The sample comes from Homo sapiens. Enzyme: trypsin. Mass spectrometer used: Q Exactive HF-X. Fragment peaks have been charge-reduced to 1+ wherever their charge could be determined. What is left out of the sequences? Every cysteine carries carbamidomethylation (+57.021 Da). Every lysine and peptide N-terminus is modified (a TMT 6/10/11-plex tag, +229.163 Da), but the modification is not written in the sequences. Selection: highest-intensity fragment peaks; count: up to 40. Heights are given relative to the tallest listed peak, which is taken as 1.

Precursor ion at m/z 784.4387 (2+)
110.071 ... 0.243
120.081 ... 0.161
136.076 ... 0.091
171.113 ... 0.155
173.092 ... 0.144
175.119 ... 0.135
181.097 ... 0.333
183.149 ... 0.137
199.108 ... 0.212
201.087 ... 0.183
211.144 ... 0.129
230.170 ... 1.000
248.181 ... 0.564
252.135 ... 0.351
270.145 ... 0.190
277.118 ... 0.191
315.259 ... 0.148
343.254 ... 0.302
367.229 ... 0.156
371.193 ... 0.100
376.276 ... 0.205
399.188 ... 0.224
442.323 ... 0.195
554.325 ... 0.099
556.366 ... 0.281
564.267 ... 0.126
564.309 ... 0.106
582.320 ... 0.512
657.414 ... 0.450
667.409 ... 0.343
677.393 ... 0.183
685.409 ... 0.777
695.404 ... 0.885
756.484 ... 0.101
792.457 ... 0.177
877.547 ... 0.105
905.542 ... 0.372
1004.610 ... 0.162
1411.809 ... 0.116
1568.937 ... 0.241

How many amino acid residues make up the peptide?
13 residues.

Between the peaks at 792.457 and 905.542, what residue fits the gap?
The gap comes to 113.085. The residue that fits is leucine or isoleucine (L/I), residue mass 113.084.

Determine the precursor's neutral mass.
A neutral mass of 1566.863 Da follows from (m/z − 1.00728) × 2.

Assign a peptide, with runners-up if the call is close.
* HGGTIPIVPTAEF [99%]

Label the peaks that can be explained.
110.071 -> H immonium | 120.081 -> F immonium | 230.170 -> whole tag | 252.135 -> internal PTA-H2O | 270.145 -> internal PTA | 277.118 -> y(2)-H2O | 367.229 -> b(1) | 399.188 -> internal PTAE | 554.325 -> a(4) | 564.267 -> y(5) | 564.309 -> b(4)-H2O | 582.320 -> b(4) | 667.409 -> a(5) | 677.393 -> b(5)-H2O | 695.404 -> b(5) | 792.457 -> b(6) | 877.547 -> a(7) | 905.542 -> b(7) | 1004.610 -> b(8)

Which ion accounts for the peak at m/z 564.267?
Identity of m/z 564.267: y(5) - the last 5 residues (PTAEF), charge 1+.

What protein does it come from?
Glutamate dehydrogenase 2, mitochondrial (GLUD2, P49448), residues 481 to 493 (not unique: other genes encoding it, 1).

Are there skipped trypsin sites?
The peptide contains none.